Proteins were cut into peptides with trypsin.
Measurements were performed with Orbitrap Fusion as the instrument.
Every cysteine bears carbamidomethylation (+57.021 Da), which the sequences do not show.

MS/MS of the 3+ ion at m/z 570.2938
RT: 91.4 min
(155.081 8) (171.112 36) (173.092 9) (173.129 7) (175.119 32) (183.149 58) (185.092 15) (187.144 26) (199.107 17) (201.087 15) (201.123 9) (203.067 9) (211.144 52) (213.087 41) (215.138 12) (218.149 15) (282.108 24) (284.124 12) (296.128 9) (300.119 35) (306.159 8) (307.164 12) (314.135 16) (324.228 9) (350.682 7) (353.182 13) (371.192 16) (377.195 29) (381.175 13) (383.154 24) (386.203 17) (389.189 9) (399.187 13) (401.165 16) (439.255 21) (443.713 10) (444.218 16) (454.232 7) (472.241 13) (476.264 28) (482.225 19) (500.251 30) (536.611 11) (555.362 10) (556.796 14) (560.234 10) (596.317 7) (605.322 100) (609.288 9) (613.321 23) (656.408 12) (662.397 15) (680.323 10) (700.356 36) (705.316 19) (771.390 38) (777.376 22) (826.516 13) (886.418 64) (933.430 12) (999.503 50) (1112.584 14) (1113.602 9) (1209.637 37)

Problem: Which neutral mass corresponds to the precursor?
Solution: Take the m/z, subtract 1.00728, multiply what remains by 3, and you get 1707.860 Da.

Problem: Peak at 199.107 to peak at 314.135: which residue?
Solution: gap=115.028; residue=aspartate (D); residue mass=115.027

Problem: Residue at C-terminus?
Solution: Arginine, R.

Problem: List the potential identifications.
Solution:
1. TPDSVPLLDASHVAMR (high, 99%)

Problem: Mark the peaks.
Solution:
mz,ion
171.11,a2
175.12,y1
183.15,int(PL-CO)
185.09,int(PD-CO)
199.11,b2
203.07,int(DS)
211.14,int(PL)
213.09,int(PD)
282.11,int(PDS-H2O)
300.12,int(PDS)
306.16,y2
307.16,y5²⁺
314.14,b3
324.23,int(PLL)
350.68,y6²⁺
377.20,y3
383.15,b4-H2O
386.20,y7²⁺
399.19,int(PDSV)
401.17,b4
439.26,int(PLLD)
443.71,y8²⁺
476.26,y4
482.23,b5-H2O
500.25,y9²⁺
536.61,y15³⁺
556.80,y10²⁺
596.32,y11-H2O²⁺
605.32,y11²⁺
613.32,y5
700.36,y6
771.39,y7
886.42,y8
999.50,y9
1112.58,y10
1209.64,y11
Apparently also in the isolation window: AELGITPGLIR/2 at m/z 570.34, with b2 201.09, b4 371.19, y5 555.36, y6 656.41, y8 826.52